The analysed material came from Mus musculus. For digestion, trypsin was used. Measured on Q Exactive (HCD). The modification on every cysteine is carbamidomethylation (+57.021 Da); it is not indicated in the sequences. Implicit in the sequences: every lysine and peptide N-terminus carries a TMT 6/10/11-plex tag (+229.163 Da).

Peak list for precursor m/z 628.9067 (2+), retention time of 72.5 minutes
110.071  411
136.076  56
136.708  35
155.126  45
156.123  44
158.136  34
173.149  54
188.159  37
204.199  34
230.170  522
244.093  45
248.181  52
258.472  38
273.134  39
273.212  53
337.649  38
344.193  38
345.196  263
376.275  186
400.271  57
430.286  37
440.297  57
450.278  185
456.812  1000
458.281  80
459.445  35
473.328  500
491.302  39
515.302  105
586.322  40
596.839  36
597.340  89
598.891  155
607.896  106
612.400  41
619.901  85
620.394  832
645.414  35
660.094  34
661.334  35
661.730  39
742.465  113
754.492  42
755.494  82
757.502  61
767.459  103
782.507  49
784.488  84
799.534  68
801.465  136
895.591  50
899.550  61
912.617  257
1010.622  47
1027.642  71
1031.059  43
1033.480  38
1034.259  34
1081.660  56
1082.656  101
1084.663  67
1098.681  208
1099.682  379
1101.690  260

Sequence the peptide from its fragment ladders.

The precursor appears at m/z 628.9067 with charge 2+; its neutral mass is 1255.799 Da.

y series, C-terminal end first, starting from the mass of water plus a proton (19.018):
y1 376.275: +357.257 = K(+229.16)
y2 473.328: +97.053 = P
y(n) 799.534: +326.206 = an unresolved gap
y(n) 912.617: +113.083 = L/I
Remaining mass between the last y ion and MH+: 344.19 = D with the terminal +229.16

The b series is read from the N-terminus and starts from a proton (1.007):
b1 345.196: +344.189 = D with the terminal +229.16
b2 458.281: +113.085 = L/I
b3 515.302: +57.021 = G
b5 784.488: +269.186 = a gap (could be L/I + R, in either order)
Subtracting water and the last b ion from MH+: 454.31 = a gap (could be K(+229.16) + P, in either order)

Putting the steps together: DLG[gap 269.186]PK. This is not a full sequence. Each L may be isoleucine.

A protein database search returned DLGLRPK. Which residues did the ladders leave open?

LR accounts for the 269.186 gap (calc. 269.185).
Total: 1255.802 Da calculated, 1255.799 Da from the precursor.

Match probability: 0.85
Explained peaks: 376.28 y1, 473.33 y2, 799.53 y5, 400.27 y5²⁺, 912.62 y6, 456.81 y6²⁺, 345.20 b1, 458.28 b2, 515.30 b3, 784.49 b5, 612.40 y3-NH3, 782.51 y5-NH3, 895.59 y6-NH3, 767.46 b5-NH3, 430.29 a2, 619.90 precursor-H2O²⁺, 620.39 precursor-NH3²⁺, 440.30 LGLR internal, 230.17 intact tag